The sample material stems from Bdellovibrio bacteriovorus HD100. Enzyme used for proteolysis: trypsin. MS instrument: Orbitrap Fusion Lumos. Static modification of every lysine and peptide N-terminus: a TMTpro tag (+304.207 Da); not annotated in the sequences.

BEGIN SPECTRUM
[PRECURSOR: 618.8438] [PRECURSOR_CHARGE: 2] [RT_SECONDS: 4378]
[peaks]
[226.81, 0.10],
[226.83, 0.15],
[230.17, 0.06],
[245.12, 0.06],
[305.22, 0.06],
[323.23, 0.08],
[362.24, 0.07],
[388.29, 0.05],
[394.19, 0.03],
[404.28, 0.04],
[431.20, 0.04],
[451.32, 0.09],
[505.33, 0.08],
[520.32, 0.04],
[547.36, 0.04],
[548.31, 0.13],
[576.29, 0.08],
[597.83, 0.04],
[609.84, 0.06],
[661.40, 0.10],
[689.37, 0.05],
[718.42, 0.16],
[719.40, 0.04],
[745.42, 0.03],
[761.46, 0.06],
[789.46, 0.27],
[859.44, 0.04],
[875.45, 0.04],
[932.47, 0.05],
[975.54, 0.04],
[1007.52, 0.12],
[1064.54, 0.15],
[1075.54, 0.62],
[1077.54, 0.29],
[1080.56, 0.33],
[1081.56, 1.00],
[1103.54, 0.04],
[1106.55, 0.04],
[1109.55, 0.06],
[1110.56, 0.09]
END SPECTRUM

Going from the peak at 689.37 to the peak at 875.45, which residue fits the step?
Subtraction gives 186.08, which matches the residue mass of tryptophan (W) (186.08).

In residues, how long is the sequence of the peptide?
8 residues in total.

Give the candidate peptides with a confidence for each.
GWIGAWSR, confident, 99%

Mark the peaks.
- y2-NH3, 245.12
- intact tag, 305.22
- b1, 362.24
- y3-NH3, 431.20
- a2, 520.32
- b2, 548.31
- y5, 576.29
- precursor-H2O++, 609.84
- b3, 661.40
- y6, 689.37
- b4, 718.42
- a5, 761.46
- b5, 789.46
- y7, 875.45
- b6, 975.54

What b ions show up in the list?
b1, b2, b3, b4, b5 and b6.